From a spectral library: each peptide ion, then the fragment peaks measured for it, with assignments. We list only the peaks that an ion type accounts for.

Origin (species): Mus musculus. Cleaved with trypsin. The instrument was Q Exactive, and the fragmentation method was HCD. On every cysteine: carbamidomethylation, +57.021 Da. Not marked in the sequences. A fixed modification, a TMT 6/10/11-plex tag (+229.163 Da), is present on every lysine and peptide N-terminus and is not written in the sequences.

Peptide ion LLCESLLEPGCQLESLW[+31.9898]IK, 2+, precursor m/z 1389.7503
230.170|1000 <whole tag>
343.254|458 <b1>
376.276|331 <y1>
456.339|299 <b2>
945.529|297 <b6>
832.444|249 <b5>
745.411|214 <b4>
315.260|207 <a1>
690.403|201 <y3-17>
1187.654|199 <b8>
907.548|147 <y5>
1058.612|143 <b7>
616.370|132 <b3>
588.375|119 <a3>
917.528|112 <a6>
814.432|105 <b5-18>
717.417|94 <a4>
804.448|71 <a5>
1592.826|71 <y11 isotope>
707.428|64 <y3>
489.361|64 <y2>
927.516|61 <b6-18>
1591.830|38 <y11>
428.344|37 <a2>
443.170|36 <internal PGCQ>
1036.593|31 <y6>
133.043|29 <Imm-C(cam)>
685.295|28 <internal PGCQLE>
315.113|26 <internal PGC>
290.080|22 <internal CE>
155.082|21 <internal PG>
820.511|20 <y4>
201.124|18 <internal SL>
How sure: probable